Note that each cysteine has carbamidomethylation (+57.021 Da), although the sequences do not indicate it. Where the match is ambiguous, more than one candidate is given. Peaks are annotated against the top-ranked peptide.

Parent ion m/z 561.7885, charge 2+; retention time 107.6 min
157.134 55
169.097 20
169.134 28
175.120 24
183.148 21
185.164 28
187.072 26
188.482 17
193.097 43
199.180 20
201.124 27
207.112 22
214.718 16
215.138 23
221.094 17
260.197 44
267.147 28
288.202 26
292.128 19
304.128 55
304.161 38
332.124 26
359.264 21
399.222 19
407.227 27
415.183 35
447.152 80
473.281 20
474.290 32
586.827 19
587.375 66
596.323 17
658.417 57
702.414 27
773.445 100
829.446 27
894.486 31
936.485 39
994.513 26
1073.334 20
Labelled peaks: y2 (260.197), y3 (359.264), y4 (474.290), y5 (587.375), y6 (658.417), y7 (773.445), b2 (187.072), b3-18 (332.124), b4-18 (447.152), int(ALDV) (399.222), int(DALD) (415.183)
Possible peptides:
1) EGYDALDVLK [99%]
Modified residues: none; Formula: C50H79N11O18; Precursor mass error: +1.8 ppm; Explained intensity: 39%; Backbone bonds with an ion: 7 of 9; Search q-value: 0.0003; From protein: Anthranilate synthase component 1 (trpE, O66849); Taxon: Aquifex aeolicus; Precursor neutral mass: 1121.562 Da

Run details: The sample was obtained from Aquifex aeolicus. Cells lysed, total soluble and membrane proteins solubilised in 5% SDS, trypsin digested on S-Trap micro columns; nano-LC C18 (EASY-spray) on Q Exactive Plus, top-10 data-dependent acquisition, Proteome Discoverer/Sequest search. The sample: strain: VF5; material: cells; medium: SME mineral medium with H2/CO2 and thiosulfate; time: late exponential phase; extract: soluble fraction. The digest was prepared with trypsin. Dissociation method: HCD.